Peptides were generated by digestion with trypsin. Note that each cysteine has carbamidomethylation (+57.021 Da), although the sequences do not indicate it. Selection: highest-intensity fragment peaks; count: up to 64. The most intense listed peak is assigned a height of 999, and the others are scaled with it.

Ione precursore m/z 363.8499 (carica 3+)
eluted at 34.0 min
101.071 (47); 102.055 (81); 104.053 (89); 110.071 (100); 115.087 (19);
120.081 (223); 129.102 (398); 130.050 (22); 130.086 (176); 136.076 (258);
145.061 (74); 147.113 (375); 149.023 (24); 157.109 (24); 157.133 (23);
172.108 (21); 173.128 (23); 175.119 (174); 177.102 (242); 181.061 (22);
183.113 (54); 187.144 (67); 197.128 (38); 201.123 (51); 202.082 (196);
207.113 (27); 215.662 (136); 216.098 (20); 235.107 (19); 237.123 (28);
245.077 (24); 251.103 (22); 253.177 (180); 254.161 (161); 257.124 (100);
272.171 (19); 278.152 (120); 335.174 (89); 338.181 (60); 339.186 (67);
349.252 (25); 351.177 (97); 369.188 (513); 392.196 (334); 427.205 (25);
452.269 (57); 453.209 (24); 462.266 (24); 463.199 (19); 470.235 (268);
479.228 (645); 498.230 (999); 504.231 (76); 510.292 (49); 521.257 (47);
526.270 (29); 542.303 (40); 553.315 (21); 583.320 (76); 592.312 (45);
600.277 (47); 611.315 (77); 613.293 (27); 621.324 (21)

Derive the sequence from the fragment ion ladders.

The precursor at m/z 363.8499 with charge 3+ has a neutral mass of 1088.528 Da.

In the y series, reading runs from the C-terminus and begins at water plus a proton (19.018):
y1 147.113: +128.095 = K
y2 278.152: +131.039 = M
y3 335.174: +57.022 = G
y4 392.196: +57.022 = G
y5 479.228: +87.032 = S
y6 592.312: +113.084 = L/I
From: last y ion; to: whole peptide (MH+); difference: 497.22 = a stretch that the mass alone does not identify

b series | from N-terminus | start H+ (1.007):
b2 254.161: +253.154 = a gap consistent with P + R
b3 369.188: +115.027 = D
b4 498.230: +129.042 = E
b5 611.315: +113.085 = L/I

Together the steps give [gap 253.154]DELSGGMK, with each open stretch written as its mass. Read L as L or I.

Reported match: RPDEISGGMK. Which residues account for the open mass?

RP accounts for the 253.154 gap (calc. 253.154).
The whole peptide comes to 1088.528 Da, against 1088.528 measured.

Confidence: high, 99%
Assigned peaks: 102.055 Imm-E; 104.053 Imm-M; 129.102 y1-H2O; 130.086 y1-NH3; 145.061 int. SG; 147.113 y1; 173.128 int. IS-CO; 183.113 int. IS-H2O; 201.123 int. IS; 202.082 int. SGG; 245.077 int. DE; 254.161 b2; 278.152 y2; 335.174 y3; 351.177 b3-H2O; 369.188 b3; 392.196 y4; 470.235 a4; 479.228 y5; 498.230 b4; 583.320 a5; 592.312 y6; 611.315 b5